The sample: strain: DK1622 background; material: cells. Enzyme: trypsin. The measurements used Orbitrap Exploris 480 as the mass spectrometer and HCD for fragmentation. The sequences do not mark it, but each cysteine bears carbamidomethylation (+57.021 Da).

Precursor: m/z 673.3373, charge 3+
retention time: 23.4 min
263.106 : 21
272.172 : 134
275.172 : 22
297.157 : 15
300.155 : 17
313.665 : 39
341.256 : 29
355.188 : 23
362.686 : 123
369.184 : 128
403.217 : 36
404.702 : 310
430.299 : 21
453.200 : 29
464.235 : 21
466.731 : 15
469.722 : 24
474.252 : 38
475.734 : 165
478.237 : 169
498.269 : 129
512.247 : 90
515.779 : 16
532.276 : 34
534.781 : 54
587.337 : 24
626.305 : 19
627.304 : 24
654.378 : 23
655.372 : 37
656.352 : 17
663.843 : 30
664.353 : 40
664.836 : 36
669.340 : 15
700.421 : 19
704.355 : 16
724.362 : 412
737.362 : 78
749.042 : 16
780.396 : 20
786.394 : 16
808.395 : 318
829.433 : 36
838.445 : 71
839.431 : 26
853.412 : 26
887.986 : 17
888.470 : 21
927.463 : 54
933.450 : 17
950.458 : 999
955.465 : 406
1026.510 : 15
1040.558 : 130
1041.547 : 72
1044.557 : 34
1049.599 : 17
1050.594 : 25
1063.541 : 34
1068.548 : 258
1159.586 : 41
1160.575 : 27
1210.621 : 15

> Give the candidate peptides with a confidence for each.
1) REPEPQAFIPEPEPEPR, 99%

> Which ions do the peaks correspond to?
m/z 272.172: y2
m/z 498.269: y4
m/z 627.304: y5
m/z 724.362: y6
m/z 362.686: y6²⁺
m/z 853.412: y7
m/z 950.458: y8
m/z 475.734: y8²⁺
m/z 1063.541: y9
m/z 532.276: y9²⁺
m/z 1210.621: y10
m/z 512.247: b4
m/z 737.362: b6
m/z 369.184: b6²⁺
m/z 808.395: b7
m/z 404.702: b7²⁺
m/z 955.465: b8
m/z 478.237: b8²⁺
m/z 1068.548: b9
m/z 534.781: b9²⁺
m/z 466.731: y8-H2O²⁺
m/z 469.722: b8-NH3²⁺
m/z 780.396: a7
m/z 1040.558: a9
m/z 297.157: internal-PQA
m/z 453.200: internal-EPEP

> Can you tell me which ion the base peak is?
Identity of m/z 950.458: y8 - the last 8 residues (PEPEPEPR), charge 1+.

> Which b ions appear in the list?
b4, b6, b7, b8 and b9.